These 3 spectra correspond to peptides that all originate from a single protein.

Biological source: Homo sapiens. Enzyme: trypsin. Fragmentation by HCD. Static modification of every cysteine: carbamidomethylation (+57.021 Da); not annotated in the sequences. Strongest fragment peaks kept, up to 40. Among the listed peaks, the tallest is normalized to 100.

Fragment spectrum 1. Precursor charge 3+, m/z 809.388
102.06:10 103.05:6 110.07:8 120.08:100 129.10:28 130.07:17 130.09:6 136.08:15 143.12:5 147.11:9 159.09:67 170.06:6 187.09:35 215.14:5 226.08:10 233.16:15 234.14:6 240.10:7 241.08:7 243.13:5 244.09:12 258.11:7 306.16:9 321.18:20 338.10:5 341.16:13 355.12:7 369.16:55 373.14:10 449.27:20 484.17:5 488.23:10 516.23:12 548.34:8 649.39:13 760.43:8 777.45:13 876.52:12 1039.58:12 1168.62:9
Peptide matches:
1. (pyro)-QAWFIENEEQEYVQTVKSSK - 0.99
Peak annotations:
102.06 10 imm E
103.05 6 n/a
110.07 8 n/a
120.08 100 imm F
129.10 28 y1-H2O
130.07 17 n/a
130.09 6 y1-NH3
136.08 15 imm Y
143.12 5 n/a
147.11 9 y1
159.09 67 imm W
170.06 6 n/a
187.09 35 n/a
215.14 5 internal-IE-CO
226.08 10 internal-EN-H2O
233.16 15 n/a
234.14 6 y2
240.10 7 internal-EQ-H2O
241.08 7 n/a
243.13 5 internal-IE
244.09 12 internal-EN
258.11 7 internal-EQ
306.16 9 n/a
321.18 20 y3
338.10 5 n/a
341.16 13 a3
355.12 7 internal-ENE-H2O
369.16 55 b3
373.14 10 internal-ENE
449.27 20 y4
484.17 5 n/a
488.23 10 a4
516.23 12 b4
548.34 8 y5
649.39 13 y6
760.43 8 y7-NH3
777.45 13 y7
876.52 12 y8
1039.58 12 y9
1168.62 9 y10

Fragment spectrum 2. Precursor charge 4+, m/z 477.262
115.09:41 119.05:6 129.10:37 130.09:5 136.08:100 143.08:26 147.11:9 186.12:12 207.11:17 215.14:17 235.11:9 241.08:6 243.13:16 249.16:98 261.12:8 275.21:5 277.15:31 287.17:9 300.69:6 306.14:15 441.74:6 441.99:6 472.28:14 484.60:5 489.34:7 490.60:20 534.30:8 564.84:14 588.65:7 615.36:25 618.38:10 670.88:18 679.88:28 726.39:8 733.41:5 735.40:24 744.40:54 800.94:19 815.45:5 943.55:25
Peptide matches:
1. AAYLQ(deam)ETGKPLDETLKK - 0.95
Peak annotations:
115.09 41 a2
119.05 6 n/a
129.10 37 y1-H2O
130.09 5 y1-NH3
136.08 100 imm Y
143.08 26 b2
147.11 9 y1
186.12 12 internal-GK
207.11 17 internal-AY-CO
215.14 17 internal-TL
235.11 9 internal-AY
241.08 6 n/a
243.13 16 internal-LQ(deam)
249.16 98 internal-YL-CO
261.12 8 n/a
275.21 5 y2
277.15 31 internal-YL
287.17 9 internal-TGK
300.69 6 y5-H2O^2
306.14 15 b3
441.74 6 y15^4
441.99 6 y15^4 M+1
472.28 14 y8^2
484.60 5 n/a
489.34 7 y4
490.60 20 n/a
534.30 8 y14^3
564.84 14 y10^2
588.65 7 y15^3
615.36 25 y11^2
618.38 10 y5
670.88 18 y12-H2O^2
679.88 28 y12^2
726.39 8 n/a
733.41 5 y6
735.40 24 y13-H2O^2
744.40 54 y13^2
800.94 19 y14^2
815.45 5 n/a
943.55 25 y8

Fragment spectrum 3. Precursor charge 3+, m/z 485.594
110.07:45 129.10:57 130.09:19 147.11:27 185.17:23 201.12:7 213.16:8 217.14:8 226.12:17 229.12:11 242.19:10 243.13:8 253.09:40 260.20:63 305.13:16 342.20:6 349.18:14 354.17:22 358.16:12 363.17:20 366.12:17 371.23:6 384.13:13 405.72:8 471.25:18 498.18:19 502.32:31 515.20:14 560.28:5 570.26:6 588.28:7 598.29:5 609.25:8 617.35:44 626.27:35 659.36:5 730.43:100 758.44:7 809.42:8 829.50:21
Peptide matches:
1. HDMNKVLDLELK - 0.99
Peak annotations:
110.07 45 imm H
129.10 57 y1-H2O
130.09 19 y1-NH3
147.11 27 y1
185.17 23 internal-VL-CO
201.12 7 internal-LD-CO
213.16 8 internal-VL
217.14 8 n/a
226.12 17 n/a
229.12 11 internal-LD
242.19 10 y2-H2O
243.13 8 internal-LE
253.09 40 b2
260.20 63 y2
305.13 16 b5-NH3^2
342.20 6 internal-LDL
349.18 14 n/a
354.17 22 b6-H2O^2
358.16 12 internal-DLE
363.17 20 b6^2
366.12 17 b3-H2O
371.23 6 y3-H2O
384.13 13 b3
405.72 8 n/a
471.25 18 internal-LDLE
498.18 19 b4
502.32 31 y4
515.20 14 n/a
560.28 5 n/a
570.26 6 n/a
588.28 7 n/a
598.29 5 b10^2
609.25 8 b5-NH3
617.35 44 y5
626.27 35 b5
659.36 5 y11^2
730.43 100 y6
758.44 7 n/a
809.42 8 n/a
829.50 21 y7

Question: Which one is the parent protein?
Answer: Annexin A1 (ANXA1, P04083).

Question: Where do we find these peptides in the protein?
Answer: QAWFIENEEQEYVQTVKSSK (10-29), AAYLQETGKPLDETLKK (82-98), HDMNKVLDLELK (246-257).

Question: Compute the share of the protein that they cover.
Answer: Of 346 residues, they cover 49 (14%).